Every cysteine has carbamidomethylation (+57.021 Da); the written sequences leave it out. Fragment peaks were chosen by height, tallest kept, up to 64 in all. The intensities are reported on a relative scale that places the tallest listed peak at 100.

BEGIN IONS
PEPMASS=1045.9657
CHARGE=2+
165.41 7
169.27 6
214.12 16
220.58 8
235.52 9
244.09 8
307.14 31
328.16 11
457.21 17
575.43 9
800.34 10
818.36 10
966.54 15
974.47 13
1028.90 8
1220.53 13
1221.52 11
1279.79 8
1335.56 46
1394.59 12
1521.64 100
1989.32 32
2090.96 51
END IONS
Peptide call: VNNELWDMDRPLEGDCK (confident, 99%)
PTMs: only the fixed ones | Molecular formula: C87H135N25O31S2 | Calculated monoisotopic mass: 2089.9197 Da | Precursor mass error: -1.4 ppm | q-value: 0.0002 | Precursor neutral mass: 2089.917 Da
Peaks accounted for:
mz,ion
214.12,b2+
244.09,internal NE
307.14,y2+
328.16,b3+
457.21,b4+
818.36,y7+
974.47,y8+
1220.53,y10+
1335.56,y11+
1521.64,y12+

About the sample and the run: Species in the dataset: Spodoptera frugiperda and Trichoplusia ni. Experimental condition: strain: High Five; material: cells; extract: tryptic peptides, high pH reversed-phase prefractionated; method: MaxQuant Andromeda peak list, HCD FTMS. Enzyme: trypsin. Multiply charged fragments may be listed at their singly charged m/z, since the data were charge-deconvoluted.